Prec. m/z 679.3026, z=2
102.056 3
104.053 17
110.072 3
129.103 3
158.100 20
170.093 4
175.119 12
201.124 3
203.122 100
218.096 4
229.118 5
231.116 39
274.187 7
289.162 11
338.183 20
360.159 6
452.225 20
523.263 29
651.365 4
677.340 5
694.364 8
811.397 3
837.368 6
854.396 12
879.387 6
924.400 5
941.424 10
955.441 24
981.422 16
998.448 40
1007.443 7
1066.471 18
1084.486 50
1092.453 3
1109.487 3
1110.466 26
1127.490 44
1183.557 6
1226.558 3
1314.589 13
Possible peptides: {"MVEGSC[+57.0215]K[+43.0058]AYNR": 0.90}
Modified residues: carbamidomethylation on C6 and carbamylation on K7; Calculated mass: 1356.5915 Da; Neutral mass: 1356.591 Da; Order not fixed by the main ion series: none
Fragment ions: 102.056 is imm. E, 104.053 is imm. M, 175.119 is y1, 201.124 is internal VE-28, 203.122 is a2, 229.118 is internal VE, 231.116 is b2, 289.162 is y2, 360.159 is b3, 452.225 is y3, 523.263 is y4, 677.340 is y5-17, 694.364 is y5, 837.368 is y6-17, 854.396 is y6, 924.400 is y7-17, 941.424 is y7, 981.422 is y8-17, 998.448 is y8, 1109.487 is y9-18, 1110.466 is y9-17, 1127.490 is y9, 1226.558 is y10

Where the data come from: The sample comes from Enterobacter cloacae. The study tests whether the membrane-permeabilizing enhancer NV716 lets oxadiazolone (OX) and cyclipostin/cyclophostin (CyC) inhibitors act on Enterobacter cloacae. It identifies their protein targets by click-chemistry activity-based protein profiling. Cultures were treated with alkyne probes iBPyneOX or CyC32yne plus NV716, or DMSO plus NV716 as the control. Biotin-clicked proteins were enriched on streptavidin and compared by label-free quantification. Conditions of this sample: strain: ATCC 23355; material: cell lysate; extract: streptavidin enrichment of click-labelled proteins. Cleavage enzyme: trypsin. The peptides were measured on Q Exactive Plus. These are deconvoluted peaks, so an ion of higher charge, the precursor included, can appear at its 1+ m/z.